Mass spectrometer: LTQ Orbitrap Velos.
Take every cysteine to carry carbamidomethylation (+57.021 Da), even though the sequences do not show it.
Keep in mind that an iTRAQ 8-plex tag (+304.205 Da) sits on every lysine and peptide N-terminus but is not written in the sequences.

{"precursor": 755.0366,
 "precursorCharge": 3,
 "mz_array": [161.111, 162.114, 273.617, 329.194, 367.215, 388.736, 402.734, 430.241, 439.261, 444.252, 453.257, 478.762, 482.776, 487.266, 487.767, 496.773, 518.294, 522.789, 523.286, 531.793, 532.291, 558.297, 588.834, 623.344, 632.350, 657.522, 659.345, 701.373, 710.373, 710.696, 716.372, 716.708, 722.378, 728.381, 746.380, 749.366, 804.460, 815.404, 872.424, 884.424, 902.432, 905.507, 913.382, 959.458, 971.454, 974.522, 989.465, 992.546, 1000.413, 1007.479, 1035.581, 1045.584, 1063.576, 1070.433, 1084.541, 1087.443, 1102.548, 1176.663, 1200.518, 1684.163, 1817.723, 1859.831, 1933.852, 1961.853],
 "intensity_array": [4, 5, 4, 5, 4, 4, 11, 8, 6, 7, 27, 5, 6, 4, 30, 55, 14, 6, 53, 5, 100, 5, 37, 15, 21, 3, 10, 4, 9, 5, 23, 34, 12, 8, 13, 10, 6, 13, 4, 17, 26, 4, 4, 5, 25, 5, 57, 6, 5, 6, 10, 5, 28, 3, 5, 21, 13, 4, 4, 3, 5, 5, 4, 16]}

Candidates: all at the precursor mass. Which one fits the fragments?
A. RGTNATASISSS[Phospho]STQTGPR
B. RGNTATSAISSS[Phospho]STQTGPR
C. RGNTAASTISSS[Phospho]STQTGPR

RGNTATSAISSS[Phospho]STQTGPR (B). Matching the b and y ions to the spectrum gives 19 for A, 21 for B and 17 for C.

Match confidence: 95%
Peak labels: y3 (329.194) | b4(2+) (367.215) | b5(2+) (402.734) | y4 (430.241) | b6-H2O(2+) (444.252) | b6(2+) (453.257) | b7-H2O(2+) (487.767) | b7(2+) (496.773) | b8-H2O(2+) (523.286) | b8(2+) (532.291) | y5 (558.297) | b9(2+) (588.834) | b10-H2O(2+) (623.344) | b10(2+) (632.350) | y6 (659.345) | b12-H3PO4(2+) (710.373) | p-H3PO4(3+) (722.378) | y7 (746.380) | p-NH3(3+) (749.366) | b5 (804.460) | y8-H3PO4 (815.404) | y9-H3PO4 (902.432) | b6 (905.507) | y8 (913.382) | b7-H2O (974.522) | y10-H3PO4 (989.465) | b7 (992.546) | y9 (1000.413) | a8 (1035.581) | b8 (1063.576) | y10 (1087.443) | y11-H3PO4 (1102.548) | b9 (1176.663) | y11 (1200.518)